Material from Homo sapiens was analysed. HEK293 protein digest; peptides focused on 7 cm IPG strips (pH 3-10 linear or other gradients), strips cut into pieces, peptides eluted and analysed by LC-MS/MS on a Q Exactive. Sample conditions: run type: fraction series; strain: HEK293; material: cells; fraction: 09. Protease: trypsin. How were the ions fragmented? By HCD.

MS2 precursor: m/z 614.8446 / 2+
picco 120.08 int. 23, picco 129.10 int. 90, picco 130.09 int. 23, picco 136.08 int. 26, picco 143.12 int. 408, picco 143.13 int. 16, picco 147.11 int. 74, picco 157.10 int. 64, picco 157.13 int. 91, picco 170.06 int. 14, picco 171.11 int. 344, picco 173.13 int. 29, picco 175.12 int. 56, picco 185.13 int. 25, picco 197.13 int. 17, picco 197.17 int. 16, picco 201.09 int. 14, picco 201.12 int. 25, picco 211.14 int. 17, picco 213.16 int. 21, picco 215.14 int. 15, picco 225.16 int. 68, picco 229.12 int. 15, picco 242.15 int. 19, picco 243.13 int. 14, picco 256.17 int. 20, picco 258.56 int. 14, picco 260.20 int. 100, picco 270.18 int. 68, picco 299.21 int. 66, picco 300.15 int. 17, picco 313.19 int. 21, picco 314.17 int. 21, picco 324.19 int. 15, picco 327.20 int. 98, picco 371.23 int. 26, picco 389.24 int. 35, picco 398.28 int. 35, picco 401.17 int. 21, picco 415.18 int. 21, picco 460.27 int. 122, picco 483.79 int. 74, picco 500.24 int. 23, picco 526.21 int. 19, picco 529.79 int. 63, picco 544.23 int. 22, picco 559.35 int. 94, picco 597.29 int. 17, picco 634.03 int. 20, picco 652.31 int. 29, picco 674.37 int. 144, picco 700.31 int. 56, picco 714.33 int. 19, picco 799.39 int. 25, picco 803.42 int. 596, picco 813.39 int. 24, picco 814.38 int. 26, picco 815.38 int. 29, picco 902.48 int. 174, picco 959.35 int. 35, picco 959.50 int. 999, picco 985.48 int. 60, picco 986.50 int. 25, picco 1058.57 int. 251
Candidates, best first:
#1 GIVGVEN(+0.98)VAELK (very strong, 99%)
Mods: deamidation on N7
Chemical formula: C54H93N13O19
Monoisotopic mass: 1227.6711 Da
Precursor mass error: +2.9 ppm
Explained intensity: 80%
Source protein: Glycogen phosphorylase, liver form (PYGL, P06737)
Organism: Homo sapiens
Neutral mass: 1227.675 Da
Order taken from the database: G1-I2
Fragment assignments: {"y1-H2O": 129.10, "y1-NH3": 130.09, "a2": 143.12, "y1": 147.11, "internal VG": 157.10, "b2": 171.11, "internal AE": 201.09, "internal VE-CO": 201.12, "internal IV": 213.16, "internal EL-CO": 215.14, "internal VE": 229.12, "internal EL": 243.13, "internal VGV": 256.17, "y2": 260.20, "b3": 270.18, "a4": 299.21, "internal VAE": 300.15, "internal AEL": 314.17, "b4": 327.20, "y3-H2O": 371.23, "y3": 389.24, "internal GVEN(+0.98)": 401.17, "internal EN(+0.98)VA": 415.18, "y4": 460.27, "y10^2": 529.79, "y5": 559.35, "y6": 674.37, "y7": 803.42, "y8": 902.48, "y9": 959.50, "y10": 1058.57}